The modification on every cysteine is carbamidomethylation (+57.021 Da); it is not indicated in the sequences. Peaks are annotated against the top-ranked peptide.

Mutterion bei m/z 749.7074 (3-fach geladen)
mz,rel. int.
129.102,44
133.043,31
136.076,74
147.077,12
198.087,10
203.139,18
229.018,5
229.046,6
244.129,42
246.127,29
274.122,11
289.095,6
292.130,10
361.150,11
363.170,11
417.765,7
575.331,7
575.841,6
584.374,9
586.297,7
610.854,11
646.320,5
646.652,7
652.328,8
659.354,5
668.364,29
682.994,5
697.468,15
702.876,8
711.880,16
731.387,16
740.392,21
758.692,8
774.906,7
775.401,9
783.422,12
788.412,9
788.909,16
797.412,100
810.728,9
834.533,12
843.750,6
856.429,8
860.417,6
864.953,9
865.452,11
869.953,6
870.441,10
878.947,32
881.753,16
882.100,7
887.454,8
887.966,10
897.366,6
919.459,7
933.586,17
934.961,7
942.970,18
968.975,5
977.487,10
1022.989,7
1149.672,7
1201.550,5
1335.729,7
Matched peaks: 133.04 is immonium C(cam) | 136.08 is immonium Y | 203.14 is y2 | 246.13 is internal CI-CO | 274.12 is internal CI | 289.10 is internal QC | 292.13 is internal YQ | 363.17 is y3 | 417.77 is b7^2 | 575.33 is b10^2 | 584.37 is b5 | 610.85 is b11^2 | 659.35 is b12-H2O^2 | 668.36 is b12^2 | 697.47 is b6 | 702.88 is b13-H2O^2 | 711.88 is b13^2 | 731.39 is b14-H2O^2 | 740.39 is b14^2 | 788.41 is b15-H2O^2 | 788.91 is b15-NH3^2 | 797.41 is b15^2 | 869.95 is b16-H2O^2 | 870.44 is b16-NH3^2 | 878.95 is b16^2 | 933.59 is b8 | 942.97 is b17^2 | 1022.99 is b18^2 | 1149.67 is b10 | 1335.73 is b12
Candidate peptides:
  KTLQIIHVSEADSGNYQCIA (near certain)
Modified residues: only the fixed ones
Calculated monoisotopic mass: 2246.1001 Da
Mass error: +0.1 ppm
Explained intensity: 62%
Cleavages seen: 13 of 19
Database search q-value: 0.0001
Measured neutral mass: 2246.100 Da

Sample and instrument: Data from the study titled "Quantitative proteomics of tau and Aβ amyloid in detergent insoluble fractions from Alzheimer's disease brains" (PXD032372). Derived from Homo sapiens. Sample details: material: frontal cortex; clinical group: Alzheimer's disease. The digest was prepared with Lys-N. MS instrument: Orbitrap Eclipse | fragmentation: HCD.